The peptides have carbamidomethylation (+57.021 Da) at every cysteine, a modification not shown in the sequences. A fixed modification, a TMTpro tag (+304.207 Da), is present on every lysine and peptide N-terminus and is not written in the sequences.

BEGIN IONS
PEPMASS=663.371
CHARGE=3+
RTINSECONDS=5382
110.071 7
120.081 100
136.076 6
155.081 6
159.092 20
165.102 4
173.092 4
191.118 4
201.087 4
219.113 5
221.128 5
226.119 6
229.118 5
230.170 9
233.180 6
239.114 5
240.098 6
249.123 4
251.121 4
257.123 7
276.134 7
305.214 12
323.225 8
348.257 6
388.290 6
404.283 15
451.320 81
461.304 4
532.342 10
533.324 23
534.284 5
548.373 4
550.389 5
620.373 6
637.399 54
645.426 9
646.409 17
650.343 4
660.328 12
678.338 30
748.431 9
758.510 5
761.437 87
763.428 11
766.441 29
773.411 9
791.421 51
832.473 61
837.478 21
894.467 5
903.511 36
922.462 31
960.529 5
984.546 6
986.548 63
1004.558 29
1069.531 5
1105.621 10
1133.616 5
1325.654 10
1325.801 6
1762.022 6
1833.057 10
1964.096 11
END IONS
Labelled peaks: y1 +K (451.320), y2 +W (637.399), y3 +E (766.441), y4 +A (837.478), y5 +F (984.546), b1 +V (404.283), b2 +E (533.324), b3 +L (646.409), b4 +D (761.437), b5 +A (832.473), b6 +A (903.511), b7 +T (1004.558), y2-17 (620.373), y3-18 (748.431), b7-18 (986.548), b8-18 (1133.616), internal-AT-18 (155.081), internal-AT (173.092), internal-FA-28 (191.118), internal-AE (201.087), internal-FA (219.113), internal-TF-28 (221.128), internal-LD (229.118), internal-TF (249.123), Imm-F (120.081), Imm-W (159.092), whole tag (305.214)
Proposed peptides:
1. VELDAATFAEWK	confident
Bond coverage: 11 of 11; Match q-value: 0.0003; Order not fixed by the main ion series: none

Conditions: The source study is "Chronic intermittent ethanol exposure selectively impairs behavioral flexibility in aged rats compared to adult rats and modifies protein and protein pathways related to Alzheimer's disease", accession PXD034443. The sample comes from Rattus norvegicus. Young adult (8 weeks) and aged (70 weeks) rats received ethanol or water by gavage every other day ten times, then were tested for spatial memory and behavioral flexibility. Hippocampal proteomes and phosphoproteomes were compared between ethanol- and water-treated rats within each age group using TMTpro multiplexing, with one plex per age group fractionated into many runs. Sample details: material: hippocampus; time: aged (70 weeks old at start); tmt mix: ethanol gavage and water gavage rats; fraction: 2. Cleaved with trypsin. Recorded on Q Exactive HF.